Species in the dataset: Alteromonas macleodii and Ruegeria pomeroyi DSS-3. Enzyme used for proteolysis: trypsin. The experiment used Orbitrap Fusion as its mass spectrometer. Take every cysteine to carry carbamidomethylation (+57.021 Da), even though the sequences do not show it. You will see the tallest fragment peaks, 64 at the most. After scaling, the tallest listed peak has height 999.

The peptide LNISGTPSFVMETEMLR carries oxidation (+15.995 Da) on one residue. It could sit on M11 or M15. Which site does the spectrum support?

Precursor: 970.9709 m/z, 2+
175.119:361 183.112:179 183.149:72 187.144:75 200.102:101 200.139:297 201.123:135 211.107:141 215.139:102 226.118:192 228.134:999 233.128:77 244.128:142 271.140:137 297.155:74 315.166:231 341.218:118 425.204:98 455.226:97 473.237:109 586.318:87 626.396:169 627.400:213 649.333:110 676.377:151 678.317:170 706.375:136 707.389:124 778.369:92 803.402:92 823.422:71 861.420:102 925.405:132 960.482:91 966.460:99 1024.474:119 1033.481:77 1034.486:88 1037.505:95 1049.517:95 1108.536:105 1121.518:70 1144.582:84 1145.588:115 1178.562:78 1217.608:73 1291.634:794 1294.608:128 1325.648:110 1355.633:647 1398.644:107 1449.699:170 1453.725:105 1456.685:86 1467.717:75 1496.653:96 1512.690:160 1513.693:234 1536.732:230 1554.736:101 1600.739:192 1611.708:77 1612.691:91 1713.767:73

The assignment to M11 agrees with y5 at 649.333 and y6 at 778.369, while the assignment to M15 does not. The modification resides on M11; written in full, LNISGTPSFVM[+15.9949]ETEMLR.

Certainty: high, 90%
Peak assignments: 175.119 is y1; 649.333 is y5; 778.369 is y6; 925.405 is y7; 1024.474 is y8; 1355.633 is y11; 678.317 is y11²⁺; 1456.685 is y12; 1513.693 is y13; 1600.739 is y14; 228.134 is b2; 341.218 is b3; 586.318 is b6; 960.482 is y8-CH4SO; 1291.634 is y11-CH4SO; 1449.699 is y13-CH4SO; 1496.653 is y13-NH3; 1536.732 is y14-CH4SO; 211.107 is b2-NH3; 1145.588 is b11-H2O; 200.139 is a2; 297.155 is int(NIS-H2O); 315.166 is int(NIS)